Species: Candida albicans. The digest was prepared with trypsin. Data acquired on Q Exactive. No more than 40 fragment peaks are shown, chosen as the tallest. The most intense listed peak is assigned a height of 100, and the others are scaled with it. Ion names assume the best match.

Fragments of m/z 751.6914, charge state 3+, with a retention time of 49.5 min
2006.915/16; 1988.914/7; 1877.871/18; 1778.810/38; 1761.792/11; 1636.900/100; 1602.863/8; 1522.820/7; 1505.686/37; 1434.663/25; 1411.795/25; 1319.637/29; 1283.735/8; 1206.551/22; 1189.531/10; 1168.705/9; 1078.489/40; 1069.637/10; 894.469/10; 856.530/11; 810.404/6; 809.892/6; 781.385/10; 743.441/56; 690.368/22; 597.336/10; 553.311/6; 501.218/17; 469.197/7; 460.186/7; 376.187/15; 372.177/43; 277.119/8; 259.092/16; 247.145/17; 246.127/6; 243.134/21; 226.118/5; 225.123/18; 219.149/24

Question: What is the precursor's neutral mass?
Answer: M = (m/z − 1.00728) × 3 = 2252.052 Da.

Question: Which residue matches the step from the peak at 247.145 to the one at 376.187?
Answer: For a gap of 129.042, the match is glutamate (E), with residue mass 129.043.

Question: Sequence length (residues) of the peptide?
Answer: Residues: 19.

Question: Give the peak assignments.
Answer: 553.311 y(4), 690.368 y(5), 1078.489 y(9), 1206.551 y(10), 1434.663 y(12), 1505.686 y(13), 809.892 y(14)++, 1778.810 y(15), 1877.871 y(16), 2006.915 y(17), 247.145 b(2), 376.187 b(3), 1319.637 b(12), 1189.531 y(10)-NH3, 1761.792 y(15)-NH3, 1988.914 y(17)-H2O, 219.149 a(2), 277.119 internal-FE, 460.186 internal-C(cam)LAD

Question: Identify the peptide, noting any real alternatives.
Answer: VFEVC(cam)LADLQGSEDHSYRK
Certainty: very high
Other contenders: none in contention

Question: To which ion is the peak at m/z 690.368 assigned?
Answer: The peak at m/z 690.368 comes from y(5), that is, the last 5 residues (HSYRK), charge 1+.

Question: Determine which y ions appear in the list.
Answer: y4, y5, y9, y10, y12, y13, y14, y15, y16 and y17.